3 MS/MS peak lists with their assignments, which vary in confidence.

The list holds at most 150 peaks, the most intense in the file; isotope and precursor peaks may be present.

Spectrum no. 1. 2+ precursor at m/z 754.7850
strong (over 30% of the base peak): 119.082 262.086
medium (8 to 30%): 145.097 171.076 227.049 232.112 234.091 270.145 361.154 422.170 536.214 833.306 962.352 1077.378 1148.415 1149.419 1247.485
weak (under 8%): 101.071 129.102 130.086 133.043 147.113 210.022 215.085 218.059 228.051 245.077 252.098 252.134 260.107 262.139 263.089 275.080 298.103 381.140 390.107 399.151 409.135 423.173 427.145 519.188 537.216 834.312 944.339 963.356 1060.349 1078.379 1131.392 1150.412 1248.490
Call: TC[+57.0215]VADEN[-17.0265]AENC[+57.0215]DK
Match confidence: 0.60
Next best: TC[+57.0215]VADENAEN[-17.0265]C[+57.0215]DK, probability 0.10
These differ only in where the modification sits.
Annotated peaks (best match):
  129.102 y1-H2O+
  130.086 y1-NH3+
  133.043 immonium C(cam)
  147.113 y1+
  232.112 int C[+57.0215]V-CO
  234.091 a2+
  245.077 int DE
  260.107 int C[+57.0215]V
  262.086 b2+
  262.139 y2+
  263.089 b2+ isotope
  275.080 int NC[+57.0215]
  298.103 int EN[-17.0265]A
  361.154 b3+
  390.107 int NC[+57.0215]D
  422.170 y3+
  423.173 y3+ isotope
  427.145 int EN[-17.0265]AE
  519.188 y4-NH3+
  536.214 y4+
  537.216 y4+ isotope
  833.306 y7+
  834.312 y7+ isotope
  944.339 y8-H2O+
  962.352 y8+
  963.356 y8+ isotope
  1060.349 y9-NH3+
  1077.378 y9+
  1078.379 y9+ isotope
  1131.392 y10-NH3+
  1148.415 y10+
  1149.419 y10+ isotope
  1247.485 y11+
  1248.490 y11+ isotope

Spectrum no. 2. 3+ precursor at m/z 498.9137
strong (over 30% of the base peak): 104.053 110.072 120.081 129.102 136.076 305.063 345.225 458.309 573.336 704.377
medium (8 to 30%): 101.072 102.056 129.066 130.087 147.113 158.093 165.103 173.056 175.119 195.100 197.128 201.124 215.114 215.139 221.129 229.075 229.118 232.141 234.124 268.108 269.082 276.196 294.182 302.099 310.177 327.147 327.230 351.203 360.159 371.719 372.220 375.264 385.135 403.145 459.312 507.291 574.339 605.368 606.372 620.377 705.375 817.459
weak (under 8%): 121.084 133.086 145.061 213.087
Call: DGETFQLMN[+0.9840]LLGR
Match confidence: 0.99
Modified residues: deamidation on N9; Molecular formula: C64H103N17O22S; Precursor error: +0.6 ppm; Cleavages seen: 10 of 12; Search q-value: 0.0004; From protein: RCG31965 (Mup5, A6KDY3); Position in protein: 129-141
Annotated peaks:
  101.072 immonium Q
  102.056 immonium E
  104.053 immonium M
  120.081 immonium F
  121.084 immonium F isotope
  145.061 a2+
  158.093 y1-NH3+
  173.056 b2+
  175.119 y1+
  215.114 y2-NH3+
  232.141 y2+
  302.099 b3+
  345.225 y3+
  360.159 int LMN[+0.9840]
  385.135 b4-H2O+
  403.145 b4+
  458.309 y4+
  459.312 y4+ isotope
  573.336 y5+
  574.339 y5+ isotope
  704.377 y6+
  705.375 y6+ isotope
  817.459 y7+

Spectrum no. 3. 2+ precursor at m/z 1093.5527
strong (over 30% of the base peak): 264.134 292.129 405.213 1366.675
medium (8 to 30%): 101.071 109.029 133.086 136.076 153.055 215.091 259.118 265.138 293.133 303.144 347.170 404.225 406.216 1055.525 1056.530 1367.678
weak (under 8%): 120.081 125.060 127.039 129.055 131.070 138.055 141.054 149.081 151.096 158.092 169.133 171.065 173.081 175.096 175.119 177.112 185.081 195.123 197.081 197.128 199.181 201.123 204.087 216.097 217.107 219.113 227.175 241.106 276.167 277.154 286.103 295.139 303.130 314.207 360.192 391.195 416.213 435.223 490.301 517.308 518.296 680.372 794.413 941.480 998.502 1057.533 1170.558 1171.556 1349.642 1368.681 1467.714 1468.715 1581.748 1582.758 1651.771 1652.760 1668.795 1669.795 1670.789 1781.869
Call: [+57.0215]-AYLISNTPVDGGFNYIQTR
Match confidence: 0.75
Annotated peaks:
  101.071 a1+
  120.081 immonium F
  136.076 immonium Y
  158.092 y1-NH3+
  169.133 int PV-CO
  175.119 y1+
  197.128 int PV
  199.181 int LI-CO
  201.123 int IS
  216.097 int NT
  227.175 int LI
  264.134 a2+
  265.138 a2+ isotope
  276.167 y2+
  277.154 int YL
  292.129 b2+
  293.133 b2+ isotope
  303.130 int SNT
  314.207 int LIS
  391.195 int NYI
  404.225 y3+
  405.213 b3+
  406.216 b3+ isotope
  416.213 int ISNT
  490.301 a4+
  517.308 y4+
  518.296 b4+
  680.372 y5+
  794.413 y6+
  941.480 y7+
  998.502 y8+
  1055.525 y9+
  1056.530 y9+ isotope
  1057.533 y9+ 2nd isotope
  1170.558 y10+
  1171.556 y10+ isotope
  1349.642 y12-NH3+
  1366.675 y12+
  1367.678 y12+ isotope
  1368.681 y12+ 2nd isotope
  1467.714 y13+
  1468.715 y13+ isotope
  1651.771 b15-H2O+
  1652.760 b15-H2O+ isotope
  1668.795 y15+
  1669.795 y15+ isotope
  1670.789 y15+ 2nd isotope
  1781.869 y16+

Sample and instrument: The sample was sourced from Rattus norvegicus. Proteolysis: trypsin.